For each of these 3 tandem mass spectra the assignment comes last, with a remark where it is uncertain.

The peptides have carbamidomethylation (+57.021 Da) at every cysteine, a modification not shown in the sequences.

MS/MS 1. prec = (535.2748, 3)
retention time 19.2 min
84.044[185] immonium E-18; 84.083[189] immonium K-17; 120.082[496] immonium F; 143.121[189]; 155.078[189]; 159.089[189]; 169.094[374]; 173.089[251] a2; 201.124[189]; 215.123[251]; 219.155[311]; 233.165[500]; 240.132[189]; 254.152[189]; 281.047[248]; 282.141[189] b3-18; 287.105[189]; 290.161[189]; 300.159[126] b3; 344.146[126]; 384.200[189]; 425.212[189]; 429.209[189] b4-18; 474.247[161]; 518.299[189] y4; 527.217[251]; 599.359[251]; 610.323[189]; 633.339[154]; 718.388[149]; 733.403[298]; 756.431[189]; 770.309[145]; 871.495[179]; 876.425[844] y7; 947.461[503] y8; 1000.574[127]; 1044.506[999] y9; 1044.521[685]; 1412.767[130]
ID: EAVFIPAGWDNEKK (prob. 0.90)
Calculated monoisotopic mass: 1602.8042 Da; Cleavages seen: 5 of 13; Protein: Dynein light intermediate chain (DYNC1LI2, A0AAA9TTF2); Location: 306-319

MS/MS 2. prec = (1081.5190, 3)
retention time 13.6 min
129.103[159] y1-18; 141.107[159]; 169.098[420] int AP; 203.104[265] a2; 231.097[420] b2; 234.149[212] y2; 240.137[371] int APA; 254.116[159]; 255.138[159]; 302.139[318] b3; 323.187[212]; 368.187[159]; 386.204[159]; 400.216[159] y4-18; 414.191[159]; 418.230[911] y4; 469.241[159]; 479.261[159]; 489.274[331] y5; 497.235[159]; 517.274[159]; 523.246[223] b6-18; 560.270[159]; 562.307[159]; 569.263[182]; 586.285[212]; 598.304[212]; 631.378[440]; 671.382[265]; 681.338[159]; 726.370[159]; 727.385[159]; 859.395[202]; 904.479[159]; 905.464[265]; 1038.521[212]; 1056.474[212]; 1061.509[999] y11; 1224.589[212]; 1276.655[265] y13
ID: TEAPAAPAAQETKSDGAPASDSKPSSTEAAPSSK (prob. 0.60)

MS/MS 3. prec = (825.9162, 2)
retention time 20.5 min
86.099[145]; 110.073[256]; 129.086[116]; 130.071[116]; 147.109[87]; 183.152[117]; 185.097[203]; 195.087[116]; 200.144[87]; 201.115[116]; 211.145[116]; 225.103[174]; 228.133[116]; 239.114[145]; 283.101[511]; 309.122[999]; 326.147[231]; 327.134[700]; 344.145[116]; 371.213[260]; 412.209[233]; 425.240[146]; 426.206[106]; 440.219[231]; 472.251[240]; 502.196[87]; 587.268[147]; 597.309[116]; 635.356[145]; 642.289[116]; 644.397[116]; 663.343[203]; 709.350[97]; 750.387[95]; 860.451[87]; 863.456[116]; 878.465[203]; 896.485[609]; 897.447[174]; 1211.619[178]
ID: unknown

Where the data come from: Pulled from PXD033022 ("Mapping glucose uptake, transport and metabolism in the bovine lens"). Sampled organism(s): Bos taurus. The protein sample was treated with trypsin for digestion. Data were collected on TripleTOF 5600.